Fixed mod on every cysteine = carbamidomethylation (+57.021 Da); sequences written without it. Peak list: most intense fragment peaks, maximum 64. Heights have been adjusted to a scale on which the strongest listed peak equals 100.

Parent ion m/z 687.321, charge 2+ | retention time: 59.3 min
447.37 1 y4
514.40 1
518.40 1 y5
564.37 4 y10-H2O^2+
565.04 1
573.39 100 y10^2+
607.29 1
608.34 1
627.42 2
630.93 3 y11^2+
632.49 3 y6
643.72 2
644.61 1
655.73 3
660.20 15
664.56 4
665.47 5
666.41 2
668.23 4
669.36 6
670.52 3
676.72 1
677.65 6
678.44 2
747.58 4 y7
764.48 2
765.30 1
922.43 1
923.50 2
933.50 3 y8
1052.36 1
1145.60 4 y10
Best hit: IDPDWDNAQTAK
P(correct): 99%
Chemical formula: C59H88N16O22 | Theoretical neutral mass: 1372.6259 Da | Share of listed intensity explained: 64% | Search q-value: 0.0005 | Taxon: Saccharomyces cerevisiae

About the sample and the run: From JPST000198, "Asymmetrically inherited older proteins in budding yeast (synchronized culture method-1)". The sample is from Saccharomyces cerevisiae. Recorded for this sample: material: mother cells; treatment: alpha-factor synchronization; time: one cell cycle after G1 release; fraction: fraction 1. The peptides result from digestion with trypsin. Instrument used: LTQ Orbitrap. Fragment tolerance: 0.5 m/z.